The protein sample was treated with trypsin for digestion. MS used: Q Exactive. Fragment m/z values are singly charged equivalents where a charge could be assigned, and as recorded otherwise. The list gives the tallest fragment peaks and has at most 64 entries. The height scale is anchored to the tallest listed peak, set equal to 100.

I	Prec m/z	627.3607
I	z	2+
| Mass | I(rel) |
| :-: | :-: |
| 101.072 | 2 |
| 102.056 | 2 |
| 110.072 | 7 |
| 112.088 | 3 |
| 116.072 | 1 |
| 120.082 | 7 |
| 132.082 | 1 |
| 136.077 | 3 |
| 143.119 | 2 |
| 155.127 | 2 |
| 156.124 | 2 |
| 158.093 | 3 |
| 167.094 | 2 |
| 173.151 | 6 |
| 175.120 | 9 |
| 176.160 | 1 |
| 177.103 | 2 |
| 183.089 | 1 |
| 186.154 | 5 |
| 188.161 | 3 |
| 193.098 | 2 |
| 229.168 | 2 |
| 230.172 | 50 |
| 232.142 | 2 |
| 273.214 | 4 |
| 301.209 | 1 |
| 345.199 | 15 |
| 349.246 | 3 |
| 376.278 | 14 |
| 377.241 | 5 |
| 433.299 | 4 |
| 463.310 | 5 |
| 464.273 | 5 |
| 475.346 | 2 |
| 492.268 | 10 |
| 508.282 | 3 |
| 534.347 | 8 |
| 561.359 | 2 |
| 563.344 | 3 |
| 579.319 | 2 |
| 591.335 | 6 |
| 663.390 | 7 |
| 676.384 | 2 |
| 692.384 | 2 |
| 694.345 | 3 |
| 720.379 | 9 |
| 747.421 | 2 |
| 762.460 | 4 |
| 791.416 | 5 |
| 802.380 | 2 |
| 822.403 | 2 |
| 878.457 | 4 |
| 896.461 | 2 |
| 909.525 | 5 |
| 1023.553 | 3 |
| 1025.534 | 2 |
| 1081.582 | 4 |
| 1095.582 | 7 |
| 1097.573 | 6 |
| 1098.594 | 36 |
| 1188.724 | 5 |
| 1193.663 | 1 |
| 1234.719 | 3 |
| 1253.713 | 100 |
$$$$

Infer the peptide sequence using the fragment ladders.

Converting the precursor at m/z 627.3607 (2+) to neutral mass gives 1252.707 Da.

y-ion ladder, read starting at the C-terminus, from H2O plus a proton (19.018):
y1 376.278: +357.260 = K(+229.16)
y2 463.310: +87.032 = S
y3 534.347: +71.037 = A
y4 663.390: +129.043 = E
y5 762.460: +99.070 = V
y6 909.525: +147.065 = F
From the last y ion up to MH+: 344.19 = D with the terminal +229.16

b series from the N-terminal end, starting value H+ (1.007):
b1 345.199: +344.192 = D with the terminal +229.16
b2 492.268: +147.069 = F
b3 591.335: +99.067 = V
b4 720.379: +129.044 = E
b5 791.416: +71.037 = A
b6 878.457: +87.041 = S
What is left from the last b ion to MH+ less water: 357.25 = K(+229.16)

The spectrum is assigned to (tmt)-DFVEASK(tmt), calculated mass 1252.707 Da.

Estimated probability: 0.99
Marked peaks: 102.056 is Imm-E | 120.082 is Imm-F | 230.172 is tag ion | 345.199 is b1 | 376.278 is y1 | 463.310 is y2 | 464.273 is a2 | 492.268 is b2 | 534.347 is y3 | 563.344 is a3 | 591.335 is b3 | 663.390 is y4 | 692.384 is a4 | 720.379 is b4 | 762.460 is y5 | 791.416 is b5 | 878.457 is b6 | 909.525 is y6 | 1253.713 is parent